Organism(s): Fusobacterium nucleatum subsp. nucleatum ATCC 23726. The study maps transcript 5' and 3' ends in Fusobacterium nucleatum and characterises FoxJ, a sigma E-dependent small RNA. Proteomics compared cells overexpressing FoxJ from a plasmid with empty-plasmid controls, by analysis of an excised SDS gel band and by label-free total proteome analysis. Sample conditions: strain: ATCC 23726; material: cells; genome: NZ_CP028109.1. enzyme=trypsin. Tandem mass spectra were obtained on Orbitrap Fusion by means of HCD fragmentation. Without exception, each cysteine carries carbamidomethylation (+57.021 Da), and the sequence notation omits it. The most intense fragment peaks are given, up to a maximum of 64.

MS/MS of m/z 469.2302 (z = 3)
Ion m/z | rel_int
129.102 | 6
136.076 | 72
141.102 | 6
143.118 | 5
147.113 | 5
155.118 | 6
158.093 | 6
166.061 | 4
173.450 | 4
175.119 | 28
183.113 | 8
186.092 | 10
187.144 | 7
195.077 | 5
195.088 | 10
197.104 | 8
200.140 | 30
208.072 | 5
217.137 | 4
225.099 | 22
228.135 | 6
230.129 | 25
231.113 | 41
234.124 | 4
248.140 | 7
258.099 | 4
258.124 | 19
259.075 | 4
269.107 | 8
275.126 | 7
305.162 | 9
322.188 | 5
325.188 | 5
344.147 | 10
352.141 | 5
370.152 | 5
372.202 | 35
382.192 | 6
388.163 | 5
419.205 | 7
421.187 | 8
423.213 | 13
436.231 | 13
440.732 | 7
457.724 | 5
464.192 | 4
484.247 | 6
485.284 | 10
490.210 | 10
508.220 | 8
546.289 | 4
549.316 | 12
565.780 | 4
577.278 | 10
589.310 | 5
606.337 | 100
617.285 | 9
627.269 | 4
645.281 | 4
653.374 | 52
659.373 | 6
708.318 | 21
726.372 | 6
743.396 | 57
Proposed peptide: QFYSHHGLNFR
Match probability: 99%
Modifications: none
Molecular formula: C65H88N20O16
Bond coverage: 9 of 10
Protein match: Penicillin-binding protein, 1A family (HMPREF0397_2079, D5RFU4)
Location: 91-101
Protein's organism: Fusobacterium nucleatum
Measured neutral mass: 1404.669 Da
Peak identities: y5 (606.337), imm. Y (136.076), y6 (743.396), y6^2 (372.202), int LN-CO (200.140), y1 (175.119), int SH (225.099), b2-H2O (258.124), y3 (436.231), y4 (549.316), int HG (195.088), y2-NH3 (305.162), b3-H2O (421.187), b4-H2O (508.220), int SH-CO (197.104), y7^2 (440.732), y3-NH3 (419.205), int HH (275.126), a2 (248.140), int LN (228.135), y8^2 (484.247), y1-NH3 (158.093), y6-NH3 (726.372), int YSH (388.163), y2 (322.188), y5-NH3 (589.310), int YSH-H2O (370.152), b5-H2O (645.281), y9^2 (565.780)